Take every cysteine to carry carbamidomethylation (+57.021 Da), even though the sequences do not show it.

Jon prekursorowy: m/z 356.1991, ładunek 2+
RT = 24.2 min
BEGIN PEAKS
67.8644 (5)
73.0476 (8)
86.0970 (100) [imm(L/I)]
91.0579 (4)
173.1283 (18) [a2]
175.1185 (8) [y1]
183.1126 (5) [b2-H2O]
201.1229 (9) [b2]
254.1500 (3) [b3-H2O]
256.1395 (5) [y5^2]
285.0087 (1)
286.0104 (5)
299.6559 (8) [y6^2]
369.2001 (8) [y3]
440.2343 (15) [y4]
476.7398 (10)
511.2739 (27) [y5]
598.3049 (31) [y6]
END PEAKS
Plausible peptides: {"LSAAGHR": 0.95}
Modifications: none; Chemical formula: C29H50N12O9; Theoretical neutral mass: 710.3824 Da; Precursor mass error: +1.8 ppm; Matched intensity: 88%; Bonds covered: 5 of 6; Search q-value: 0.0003; Taxon: Pseudomonas putida; Neutral mass: 710.384 Da; Stretches of unproven order: G5-H6

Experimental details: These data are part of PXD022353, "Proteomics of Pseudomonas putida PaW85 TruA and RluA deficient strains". Organism: Pseudomonas putida KT2440. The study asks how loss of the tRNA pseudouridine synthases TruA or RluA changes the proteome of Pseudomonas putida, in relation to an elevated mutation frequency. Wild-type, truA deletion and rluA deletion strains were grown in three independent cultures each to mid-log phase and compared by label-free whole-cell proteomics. Experimental condition: strain: PaW85 (KT2440 isogenic); material: whole cells; genotype: rluA deletion; medium: M9 glucose + casamino acids; time: mid-log phase. Digestion: trypsin. Acquisition was done on LTQ Orbitrap XL.